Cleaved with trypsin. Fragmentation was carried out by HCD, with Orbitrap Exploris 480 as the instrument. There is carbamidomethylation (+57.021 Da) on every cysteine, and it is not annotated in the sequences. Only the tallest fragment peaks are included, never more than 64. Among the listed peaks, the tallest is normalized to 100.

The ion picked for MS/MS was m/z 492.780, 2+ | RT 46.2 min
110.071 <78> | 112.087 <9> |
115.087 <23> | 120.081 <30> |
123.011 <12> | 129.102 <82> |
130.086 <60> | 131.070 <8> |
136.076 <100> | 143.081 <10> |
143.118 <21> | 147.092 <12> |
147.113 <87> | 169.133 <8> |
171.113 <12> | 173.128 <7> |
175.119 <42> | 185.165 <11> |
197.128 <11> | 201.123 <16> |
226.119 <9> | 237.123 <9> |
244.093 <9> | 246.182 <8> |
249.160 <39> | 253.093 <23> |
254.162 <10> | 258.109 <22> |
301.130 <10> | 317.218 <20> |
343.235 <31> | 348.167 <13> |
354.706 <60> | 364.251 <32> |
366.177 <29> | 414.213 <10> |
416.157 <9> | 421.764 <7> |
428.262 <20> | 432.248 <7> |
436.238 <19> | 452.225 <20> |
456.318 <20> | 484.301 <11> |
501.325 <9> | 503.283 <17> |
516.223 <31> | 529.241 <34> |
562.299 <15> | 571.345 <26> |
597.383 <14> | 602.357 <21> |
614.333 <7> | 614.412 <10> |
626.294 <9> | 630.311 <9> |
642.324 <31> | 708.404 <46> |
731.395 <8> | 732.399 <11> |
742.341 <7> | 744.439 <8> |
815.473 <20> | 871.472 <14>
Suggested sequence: LYHDLPVK, probability 0.99
Elemental formula: C47H73N11O12
Calculated mass: 983.5440 Da
Share of listed intensity explained: 59%
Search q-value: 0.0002
Observed mass: 983.545 Da
Cleavage: one end was not made by the enzyme
Peak identities:
110.071 <78> imm. H | 112.087 <9> unknown |
115.087 <23> unknown | 120.081 <30> unknown |
123.011 <12> unknown | 129.102 <82> y1-H2O |
130.086 <60> y1-NH3 | 131.070 <8> unknown |
136.076 <100> imm. Y | 143.081 <10> unknown |
143.118 <21> unknown | 147.092 <12> unknown |
147.113 <87> y1 | 169.133 <8> internal PV-CO |
171.113 <12> unknown | 173.128 <7> unknown |
175.119 <42> unknown | 185.165 <11> unknown |
197.128 <11> internal PV | 201.123 <16> unknown |
226.119 <9> unknown | 237.123 <9> unknown |
244.093 <9> unknown | 246.182 <8> y2 |
249.160 <39> a2 | 253.093 <23> internal HD |
254.162 <10> unknown | 258.109 <22> unknown |
301.130 <10> internal YH | 317.218 <20> unknown |
343.235 <31> y3 | 348.167 <13> unknown |
354.706 <60> y6(2+) | 364.251 <32> unknown |
366.177 <29> internal HDL | 414.213 <10> b3 |
416.157 <9> internal YHD | 421.764 <7> unknown |
428.262 <20> unknown | 432.248 <7> unknown |
436.238 <19> y7(2+) | 452.225 <20> unknown |
456.318 <20> y4 | 484.301 <11> unknown |
501.325 <9> unknown | 503.283 <17> unknown |
516.223 <31> unknown | 529.241 <34> b4 |
562.299 <15> unknown | 571.345 <26> y5 |
597.383 <14> unknown | 602.357 <21> unknown |
614.333 <7> a5 | 614.412 <10> unknown |
626.294 <9> unknown | 630.311 <9> unknown |
642.324 <31> b5 | 708.404 <46> y6 |
731.395 <8> unknown | 732.399 <11> unknown |
742.341 <7> unknown | 744.439 <8> unknown |
815.473 <20> unknown | 871.472 <14> y7